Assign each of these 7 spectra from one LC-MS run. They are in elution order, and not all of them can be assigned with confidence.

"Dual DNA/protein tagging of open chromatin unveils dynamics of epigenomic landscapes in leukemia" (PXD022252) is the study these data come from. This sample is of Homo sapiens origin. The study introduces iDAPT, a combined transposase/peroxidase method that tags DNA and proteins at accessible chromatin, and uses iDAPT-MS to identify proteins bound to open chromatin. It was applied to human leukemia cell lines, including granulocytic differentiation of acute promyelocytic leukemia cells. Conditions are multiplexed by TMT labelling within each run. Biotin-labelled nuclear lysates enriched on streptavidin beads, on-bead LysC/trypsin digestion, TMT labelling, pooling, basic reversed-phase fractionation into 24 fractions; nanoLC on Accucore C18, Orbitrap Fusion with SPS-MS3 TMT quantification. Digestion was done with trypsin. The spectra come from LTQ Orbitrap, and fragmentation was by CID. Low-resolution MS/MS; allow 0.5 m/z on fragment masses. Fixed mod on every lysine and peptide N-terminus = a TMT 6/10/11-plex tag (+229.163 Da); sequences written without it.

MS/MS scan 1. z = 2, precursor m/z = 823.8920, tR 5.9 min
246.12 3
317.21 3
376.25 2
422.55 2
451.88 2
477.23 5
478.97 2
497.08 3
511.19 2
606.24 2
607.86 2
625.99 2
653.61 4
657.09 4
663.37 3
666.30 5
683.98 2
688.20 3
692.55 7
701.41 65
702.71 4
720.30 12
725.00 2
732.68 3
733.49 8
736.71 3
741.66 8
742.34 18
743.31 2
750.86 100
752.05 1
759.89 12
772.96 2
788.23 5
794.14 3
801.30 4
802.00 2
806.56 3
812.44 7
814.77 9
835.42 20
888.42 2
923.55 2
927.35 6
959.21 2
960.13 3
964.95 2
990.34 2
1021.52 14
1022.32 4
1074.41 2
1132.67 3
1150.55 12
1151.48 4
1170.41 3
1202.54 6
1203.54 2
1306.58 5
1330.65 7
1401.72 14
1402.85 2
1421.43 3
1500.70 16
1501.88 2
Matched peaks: 246.12 (y2), 317.21 (y3), 688.20 (y6), 742.34 (y7-17), 743.31 (y7-17 13C), 801.30 (b6), 814.77 (precursor-18^2), 888.42 (b7), 990.34 (y10), 1202.54 (b10), 1203.54 (b10 13C), 1330.65 (b11), 1401.72 (b12), 1402.85 (b12 13C), 1500.70 (b13), 1501.88 (b13 13C)
Best hit: PQDSGSSANEQAVQ (prob. 0.99)
Elemental formula: C63[13C]4H108N19[15N]O28
Theoretical neutral mass: 1645.7746 Da
Precursor mass error: -3.2 ppm
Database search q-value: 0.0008

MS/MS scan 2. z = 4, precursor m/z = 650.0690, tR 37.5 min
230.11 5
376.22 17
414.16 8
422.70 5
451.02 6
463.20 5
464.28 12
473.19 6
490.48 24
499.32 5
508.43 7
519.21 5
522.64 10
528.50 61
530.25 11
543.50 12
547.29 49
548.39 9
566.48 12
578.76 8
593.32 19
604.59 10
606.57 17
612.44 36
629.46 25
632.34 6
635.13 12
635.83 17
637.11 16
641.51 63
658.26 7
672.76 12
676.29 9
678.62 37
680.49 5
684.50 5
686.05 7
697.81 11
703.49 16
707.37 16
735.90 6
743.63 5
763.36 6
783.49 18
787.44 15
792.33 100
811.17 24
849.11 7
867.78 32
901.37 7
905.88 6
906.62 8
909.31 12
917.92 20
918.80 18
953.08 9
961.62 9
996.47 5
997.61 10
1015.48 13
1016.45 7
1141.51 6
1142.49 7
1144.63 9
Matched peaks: 376.22 (y1), 414.16 (b2), 473.19 (y2-17), 530.25 (y3-17), 547.29 (y3), 548.39 (y3 13C), 658.26 (b4), 676.29 (y4), 678.62 (b11^2), 686.05 (y10^2), 743.63 (y11^2), 763.36 (y5), 787.44 (b5), 792.33 (y12^2), 811.17 (b13^2), 849.11 (y13^2), 867.78 (b14^2), 901.37 (b7), 905.88 (y15^2), 917.92 (b15^2), 961.62 (b16^2 or y16-18^2), 1015.48 (b8), 1016.45 (b8 13C)
Best hit: AIEDEGGNPDEIEITSEGNK and a sodium ion in place of a proton (+21.982 Da), position not fixed by the fragments (prob. 0.90)

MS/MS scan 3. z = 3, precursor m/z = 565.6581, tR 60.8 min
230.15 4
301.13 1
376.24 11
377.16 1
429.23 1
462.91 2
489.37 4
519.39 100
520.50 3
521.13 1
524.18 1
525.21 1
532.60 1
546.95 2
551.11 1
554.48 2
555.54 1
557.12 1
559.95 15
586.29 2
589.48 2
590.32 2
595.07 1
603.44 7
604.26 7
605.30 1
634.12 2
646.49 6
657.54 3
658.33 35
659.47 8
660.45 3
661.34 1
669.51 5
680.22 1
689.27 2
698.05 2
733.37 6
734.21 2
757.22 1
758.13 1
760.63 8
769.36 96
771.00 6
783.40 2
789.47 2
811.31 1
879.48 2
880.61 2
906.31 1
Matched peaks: -
Best hit: no reliable match

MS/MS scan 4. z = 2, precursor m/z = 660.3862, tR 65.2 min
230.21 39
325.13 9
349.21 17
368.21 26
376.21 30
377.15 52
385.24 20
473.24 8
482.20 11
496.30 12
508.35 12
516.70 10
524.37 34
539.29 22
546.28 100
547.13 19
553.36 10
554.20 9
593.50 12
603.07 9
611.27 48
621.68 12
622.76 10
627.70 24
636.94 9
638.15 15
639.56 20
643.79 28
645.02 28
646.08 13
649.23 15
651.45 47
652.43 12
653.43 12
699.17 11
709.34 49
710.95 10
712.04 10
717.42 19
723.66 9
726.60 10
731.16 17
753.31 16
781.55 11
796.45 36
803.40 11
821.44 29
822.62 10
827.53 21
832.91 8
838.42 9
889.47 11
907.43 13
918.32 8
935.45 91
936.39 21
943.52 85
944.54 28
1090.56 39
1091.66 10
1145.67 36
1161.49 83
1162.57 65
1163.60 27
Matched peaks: 349.21 (a1), 368.21 (y3-17), 377.15 (b1), 385.24 (y3), 482.20 (y4-17), 496.30 (a2), 524.37 (b2), 611.27 (b3), 651.45 (precursor-18^2), 709.34 (y6), 796.45 (y7), 803.40 (b5-18), 821.44 (b5), 822.62 (b5 13C), 935.45 (b6), 936.39 (b6 13C), 943.52 (y8), 944.54 (y8 13C), 1145.67 (b8)
Best hit: FFSPLNPIR (prob. 0.99)
Elemental formula: C61[13C]4H99N14[15N]O14
Theoretical neutral mass: 1318.7600 Da
Precursor mass error: -1.7 ppm
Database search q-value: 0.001

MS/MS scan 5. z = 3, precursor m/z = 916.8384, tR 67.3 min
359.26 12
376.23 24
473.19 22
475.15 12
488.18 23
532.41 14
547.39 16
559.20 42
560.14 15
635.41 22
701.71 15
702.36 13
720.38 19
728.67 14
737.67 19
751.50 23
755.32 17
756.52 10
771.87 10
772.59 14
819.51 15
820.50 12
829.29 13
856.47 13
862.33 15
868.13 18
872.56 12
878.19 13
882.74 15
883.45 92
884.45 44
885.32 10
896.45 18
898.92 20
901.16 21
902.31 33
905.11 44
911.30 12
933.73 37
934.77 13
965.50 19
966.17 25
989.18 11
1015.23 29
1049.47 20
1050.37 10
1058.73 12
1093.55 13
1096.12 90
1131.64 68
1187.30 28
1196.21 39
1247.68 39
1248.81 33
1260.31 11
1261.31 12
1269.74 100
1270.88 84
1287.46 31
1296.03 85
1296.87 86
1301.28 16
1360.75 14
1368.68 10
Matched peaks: 359.26 (b1), 376.23 (y1), 488.18 (b2), 532.41 (y3), 559.20 (b3), 560.14 (b3 13C), 635.41 (y10^2), 702.36 (y5-18), 720.38 (y5), 728.67 (y12^2), 755.32 (b5), 756.52 (b5 13C), 771.87 (y13^2), 819.51 (y6), 883.45 (b6), 884.45 (b6 13C), 933.73 (y16^2), 965.50 (b16^2), 1015.23 (b17^2), 1049.47 (b18-18^2), 1058.73 (b18^2), 1093.55 (b8), 1187.30 (b21^2 or y21-17^2), 1269.74 (y10), 1270.88 (y10 13C), 1368.68 (y11)
Best hit: EEAPVQPILSSVPTTEVSTGVK + a sodium ion in place of a proton (+21.982 Da) (site open) (prob. 0.90)

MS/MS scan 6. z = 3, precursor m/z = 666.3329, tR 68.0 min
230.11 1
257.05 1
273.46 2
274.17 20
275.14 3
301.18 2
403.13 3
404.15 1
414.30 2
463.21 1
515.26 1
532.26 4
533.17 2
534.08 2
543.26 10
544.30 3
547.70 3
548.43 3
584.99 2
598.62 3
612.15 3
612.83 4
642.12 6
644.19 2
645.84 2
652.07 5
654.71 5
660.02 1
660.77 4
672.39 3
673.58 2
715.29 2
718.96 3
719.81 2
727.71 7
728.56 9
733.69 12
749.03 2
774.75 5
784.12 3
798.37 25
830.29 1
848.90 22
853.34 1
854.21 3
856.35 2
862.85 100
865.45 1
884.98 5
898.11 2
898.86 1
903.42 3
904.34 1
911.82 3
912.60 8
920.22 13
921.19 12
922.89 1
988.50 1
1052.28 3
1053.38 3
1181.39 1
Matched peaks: 274.17 (y2), 301.18 (b1), 403.13 (y3), 404.15 (y3 13C), 532.26 (y4), 533.17 (y4 13C), 543.26 (b3), 544.30 (b3 13C), 672.39 (b4), 673.58 (b4 13C), 718.96 (y12-18^2), 727.71 (y12^2), 733.69 (b11^2), 798.37 (b12^2), 848.90 (y14^2), 862.85 (b13^2)
Best hit: AIEEGTLEEIEEEVR with a sodium ion in place of a proton (+21.982 Da) (unlocalised) (prob. 0.90)

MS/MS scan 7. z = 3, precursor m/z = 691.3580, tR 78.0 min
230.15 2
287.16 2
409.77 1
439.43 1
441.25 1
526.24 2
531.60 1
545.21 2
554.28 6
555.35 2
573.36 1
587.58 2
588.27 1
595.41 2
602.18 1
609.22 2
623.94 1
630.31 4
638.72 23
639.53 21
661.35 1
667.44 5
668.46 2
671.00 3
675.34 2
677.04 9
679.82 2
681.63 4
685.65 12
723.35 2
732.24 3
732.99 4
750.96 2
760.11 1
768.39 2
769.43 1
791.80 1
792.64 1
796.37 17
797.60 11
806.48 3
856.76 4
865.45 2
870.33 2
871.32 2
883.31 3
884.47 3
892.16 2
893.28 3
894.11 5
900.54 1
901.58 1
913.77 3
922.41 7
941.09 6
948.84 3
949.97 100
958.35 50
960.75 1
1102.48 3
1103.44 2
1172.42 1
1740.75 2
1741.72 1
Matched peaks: -
Best hit: no reliable match